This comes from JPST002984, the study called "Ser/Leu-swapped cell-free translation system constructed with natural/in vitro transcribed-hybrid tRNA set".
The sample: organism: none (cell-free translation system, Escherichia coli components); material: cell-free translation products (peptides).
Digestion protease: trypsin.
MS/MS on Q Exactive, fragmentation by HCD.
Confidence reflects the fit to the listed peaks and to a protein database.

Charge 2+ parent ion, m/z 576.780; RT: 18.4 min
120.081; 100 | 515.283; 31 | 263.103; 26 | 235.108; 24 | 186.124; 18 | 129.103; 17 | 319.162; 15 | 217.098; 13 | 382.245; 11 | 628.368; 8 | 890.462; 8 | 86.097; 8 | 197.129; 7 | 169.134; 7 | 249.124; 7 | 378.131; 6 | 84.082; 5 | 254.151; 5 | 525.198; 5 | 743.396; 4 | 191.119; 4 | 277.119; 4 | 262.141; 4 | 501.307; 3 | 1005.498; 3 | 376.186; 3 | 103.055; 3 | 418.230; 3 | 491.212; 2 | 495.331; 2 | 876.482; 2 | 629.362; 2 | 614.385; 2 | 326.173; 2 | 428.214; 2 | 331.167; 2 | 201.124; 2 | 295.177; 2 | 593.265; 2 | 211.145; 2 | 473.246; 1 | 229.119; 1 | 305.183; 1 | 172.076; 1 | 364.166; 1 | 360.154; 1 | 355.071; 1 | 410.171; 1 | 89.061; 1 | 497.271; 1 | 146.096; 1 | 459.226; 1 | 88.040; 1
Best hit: FDFDLPVGKD, probability 0.99
PTMs: none
Calculated mass: 1151.5499 Da
Explained intensity: 80%
Observed mass: 1151.545 Da
Residues the ladder does not order: K9-D10
Marked peaks: 84.082 K-NH3 immonium, 86.097 L/I immonium, 88.040 D immonium, 120.081 F immonium, 169.134 int PV-CO, 186.124 int GK, 197.129 int PV, 201.124 int DL-CO, 211.145 int LP, 229.119 int DL, 235.108 a2, 254.151 int PVG, 262.141 y2, 263.103 b2, 319.162 y3, 326.173 int DLP, 376.186 int FDL, 378.131 int DFD, 382.245 int PVGK, 410.171 b3, 418.230 y4, 491.212 int DFDL, 497.271 y5-H2O, 515.283 y5, 525.198 b4, 628.368 y6, 743.396 y7, 890.462 y8, 1005.498 y9